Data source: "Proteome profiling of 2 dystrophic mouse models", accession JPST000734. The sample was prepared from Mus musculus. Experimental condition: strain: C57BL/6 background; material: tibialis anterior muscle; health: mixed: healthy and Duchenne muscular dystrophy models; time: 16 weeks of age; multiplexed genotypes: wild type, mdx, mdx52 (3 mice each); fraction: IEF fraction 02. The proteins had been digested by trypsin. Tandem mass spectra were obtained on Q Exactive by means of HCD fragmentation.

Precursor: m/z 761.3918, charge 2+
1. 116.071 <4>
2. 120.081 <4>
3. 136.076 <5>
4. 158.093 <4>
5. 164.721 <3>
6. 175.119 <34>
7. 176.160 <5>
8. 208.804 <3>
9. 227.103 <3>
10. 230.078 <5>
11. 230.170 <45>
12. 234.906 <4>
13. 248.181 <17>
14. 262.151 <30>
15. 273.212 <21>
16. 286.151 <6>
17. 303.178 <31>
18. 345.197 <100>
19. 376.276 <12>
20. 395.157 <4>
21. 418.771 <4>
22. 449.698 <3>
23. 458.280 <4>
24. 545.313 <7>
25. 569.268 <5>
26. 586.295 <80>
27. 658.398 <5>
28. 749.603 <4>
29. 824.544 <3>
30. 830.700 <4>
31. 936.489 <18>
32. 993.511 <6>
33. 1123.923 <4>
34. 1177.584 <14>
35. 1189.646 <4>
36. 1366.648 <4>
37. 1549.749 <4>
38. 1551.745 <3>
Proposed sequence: [+229.1629]-N[+0.9840]LSIYDGPEQR
How sure: 99%
Runners-up: none
Modified residues: a TMT 6/10/11-plex tag on the N-terminus and deamidation on N1
Molecular formula: C63[13C]4H105N16[15N]O23
Mass error: +1.1 ppm
Explained intensity: 71%
Backbone bonds with an ion: 8 of 10
Source protein: Electron transfer flavoprotein-ubiquinone oxidoreductase, mitochondrial (Etfdh, Q921G7)
Species: Mus musculus
Measured neutral mass: 1520.769 Da
Order not shown by the fragments: Y5-D6, P8-E9
Peak assignments:
1. 116.071 <4> = ?
2. 120.081 <4> = ?
3. 136.076 <5> = Y immonium
4. 158.093 <4> = y1-NH3
5. 164.721 <3> = ?
6. 175.119 <34> = y1
7. 176.160 <5> = ?
8. 208.804 <3> = ?
9. 227.103 <3> = int(PE)
10. 230.078 <5> = ?
11. 230.170 <45> = cleaved tag
12. 234.906 <4> = ?
13. 248.181 <17> = ?
14. 262.151 <30> = ?
15. 273.212 <21> = ?
16. 286.151 <6> = y2-NH3
17. 303.178 <31> = y2
18. 345.197 <100> = b1
19. 376.276 <12> = ?
20. 395.157 <4> = ?
21. 418.771 <4> = ?
22. 449.698 <3> = ?
23. 458.280 <4> = b2
24. 545.313 <7> = b3
25. 569.268 <5> = y5-NH3
26. 586.295 <80> = y5
27. 658.398 <5> = b4
28. 749.603 <4> = ?
29. 824.544 <3> = ?
30. 830.700 <4> = ?
31. 936.489 <18> = b6
32. 993.511 <6> = b7
33. 1123.923 <4> = ?
34. 1177.584 <14> = y10
35. 1189.646 <4> = ?
36. 1366.648 <4> = ?
37. 1549.749 <4> = ?
38. 1551.745 <3> = ?